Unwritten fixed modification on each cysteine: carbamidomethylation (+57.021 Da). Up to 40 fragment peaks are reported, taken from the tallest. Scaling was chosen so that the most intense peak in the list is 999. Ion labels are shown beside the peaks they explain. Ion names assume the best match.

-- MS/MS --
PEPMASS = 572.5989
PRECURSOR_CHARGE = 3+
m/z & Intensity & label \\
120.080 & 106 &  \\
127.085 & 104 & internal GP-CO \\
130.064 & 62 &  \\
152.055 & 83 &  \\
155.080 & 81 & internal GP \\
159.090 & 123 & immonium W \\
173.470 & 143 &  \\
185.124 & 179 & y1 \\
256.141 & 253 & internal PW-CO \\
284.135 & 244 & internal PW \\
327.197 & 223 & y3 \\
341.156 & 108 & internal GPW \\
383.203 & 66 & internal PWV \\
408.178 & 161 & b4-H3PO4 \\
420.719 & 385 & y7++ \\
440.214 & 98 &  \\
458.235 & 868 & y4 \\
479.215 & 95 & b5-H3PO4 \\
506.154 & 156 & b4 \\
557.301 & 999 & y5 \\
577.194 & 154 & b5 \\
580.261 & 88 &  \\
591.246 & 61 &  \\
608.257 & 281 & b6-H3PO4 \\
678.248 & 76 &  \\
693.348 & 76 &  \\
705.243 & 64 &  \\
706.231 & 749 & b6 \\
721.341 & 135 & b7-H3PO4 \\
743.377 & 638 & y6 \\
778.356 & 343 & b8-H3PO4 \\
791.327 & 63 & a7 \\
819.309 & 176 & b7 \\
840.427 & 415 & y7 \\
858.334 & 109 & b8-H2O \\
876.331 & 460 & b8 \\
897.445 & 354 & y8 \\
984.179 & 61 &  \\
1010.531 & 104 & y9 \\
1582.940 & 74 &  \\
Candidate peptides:
#1 R(+10)GS(ph)DAELGPWVMAAR(+10) (0.99)
Mods: a heavy SILAC label on R1, phosphorylation on S3 and a heavy SILAC label on R15 | Elemental formula: C57[13C]12H111N14[15N]8O24PS | Calculated mass: 1714.7765 Da | Error: -1.0 ppm | Matched intensity: 89% | Protein's organism: Homo sapiens

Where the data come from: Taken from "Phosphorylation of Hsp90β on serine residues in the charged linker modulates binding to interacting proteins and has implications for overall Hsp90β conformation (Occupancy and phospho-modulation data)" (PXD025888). The sample was obtained from Homo sapiens. Data acquired on Orbitrap Fusion.